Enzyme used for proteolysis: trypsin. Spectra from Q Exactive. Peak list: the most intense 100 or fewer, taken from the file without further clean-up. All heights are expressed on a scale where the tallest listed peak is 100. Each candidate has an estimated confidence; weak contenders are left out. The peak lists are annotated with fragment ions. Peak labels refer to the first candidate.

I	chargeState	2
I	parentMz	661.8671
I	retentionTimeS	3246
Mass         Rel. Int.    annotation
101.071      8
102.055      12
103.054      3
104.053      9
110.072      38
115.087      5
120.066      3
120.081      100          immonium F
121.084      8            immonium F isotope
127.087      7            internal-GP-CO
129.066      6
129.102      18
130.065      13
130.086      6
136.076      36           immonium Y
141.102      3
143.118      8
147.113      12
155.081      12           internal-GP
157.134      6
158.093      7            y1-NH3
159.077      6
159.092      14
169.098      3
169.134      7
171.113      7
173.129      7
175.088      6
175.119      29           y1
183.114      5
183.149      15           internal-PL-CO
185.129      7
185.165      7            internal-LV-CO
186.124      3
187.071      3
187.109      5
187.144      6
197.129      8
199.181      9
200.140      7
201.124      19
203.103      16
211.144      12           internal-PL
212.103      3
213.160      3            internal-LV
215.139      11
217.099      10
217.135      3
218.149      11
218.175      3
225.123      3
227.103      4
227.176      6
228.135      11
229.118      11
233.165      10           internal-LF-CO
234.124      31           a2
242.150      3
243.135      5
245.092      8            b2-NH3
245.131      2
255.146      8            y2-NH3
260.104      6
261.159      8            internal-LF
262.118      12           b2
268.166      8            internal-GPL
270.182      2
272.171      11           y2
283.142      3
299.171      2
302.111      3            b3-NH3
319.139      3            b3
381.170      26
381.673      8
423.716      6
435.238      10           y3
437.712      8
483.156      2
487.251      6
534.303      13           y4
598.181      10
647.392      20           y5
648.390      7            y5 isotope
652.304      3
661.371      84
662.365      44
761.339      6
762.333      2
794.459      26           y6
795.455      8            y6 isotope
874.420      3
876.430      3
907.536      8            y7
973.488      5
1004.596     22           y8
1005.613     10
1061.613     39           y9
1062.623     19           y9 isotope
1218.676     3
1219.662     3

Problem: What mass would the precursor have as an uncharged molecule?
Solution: M = (m/z − 1.00728) × 2 = 1321.720 Da.

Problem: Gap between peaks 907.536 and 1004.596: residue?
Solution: The gap equals 97.060 and corresponds to proline (P), which has a residue mass of 97.053.

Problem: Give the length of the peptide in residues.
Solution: Length: 11 residues.

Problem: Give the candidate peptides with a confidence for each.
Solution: NFGPLFLVYPR [0.99]

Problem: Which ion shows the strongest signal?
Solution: Ion: immonium F. m/z: 120.081. Corresponds to the immonium ion of phenylalanine.